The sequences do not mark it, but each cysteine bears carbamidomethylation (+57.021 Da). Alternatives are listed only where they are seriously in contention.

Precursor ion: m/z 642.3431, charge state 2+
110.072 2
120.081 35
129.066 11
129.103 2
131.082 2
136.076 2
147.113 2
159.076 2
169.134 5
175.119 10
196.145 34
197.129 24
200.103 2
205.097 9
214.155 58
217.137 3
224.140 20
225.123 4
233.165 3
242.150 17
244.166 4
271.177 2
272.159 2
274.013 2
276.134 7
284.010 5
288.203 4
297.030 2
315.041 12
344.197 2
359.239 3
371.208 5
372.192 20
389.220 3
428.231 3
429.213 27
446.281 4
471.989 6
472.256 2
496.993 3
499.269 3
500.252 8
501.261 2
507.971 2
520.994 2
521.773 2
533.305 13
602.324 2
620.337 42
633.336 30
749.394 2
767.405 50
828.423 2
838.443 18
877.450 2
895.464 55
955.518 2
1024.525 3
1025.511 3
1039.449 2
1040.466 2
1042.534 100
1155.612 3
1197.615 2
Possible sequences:
  QIFGAFSSSAIR - very strong, 99%
Elemental formula: C58H90N16O17
Monoisotopic mass: 1282.6670 Da
Error: +3.6 ppm
Intensity explained: 81%
Protein: TLD domain-containing protein 2 (TLDC2, A0PJX2)
Residues: 114-125
Protein's organism: Homo sapiens
Neutral mass: 1282.672 Da
Order not fixed by the main ion series: none
Annotated peaks: imm F at 120.081, internal GA at 129.066, internal SA-CO at 131.082, internal SA at 159.076, y1 at 175.119, internal FG at 205.097, a2 at 214.155, b2-H2O at 224.140, b2-NH3 at 225.123, b2 at 242.150, y2-NH3 at 271.177, internal SAI at 272.159, internal FGA at 276.134, y2 at 288.203, y3 at 359.239, b3-H2O at 371.208, b3-NH3 at 372.192, b3 at 389.220, b4-H2O at 428.231, b4-NH3 at 429.213, b5-H2O at 499.269, b5-NH3 at 500.252, y10++ at 521.773, y5 at 533.305, y6-H2O at 602.324, y6 at 620.337, precursor-H2O++ at 633.336, y7-H2O at 749.394, y7 at 767.405, y8 at 838.443, y9-H2O at 877.450, y9 at 895.464, y10-H2O at 1024.525, y10-NH3 at 1025.511, y10 at 1042.534, y11 at 1155.612

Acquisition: The sample comes from Homo sapiens. The peptide ions were fragmented by HCD.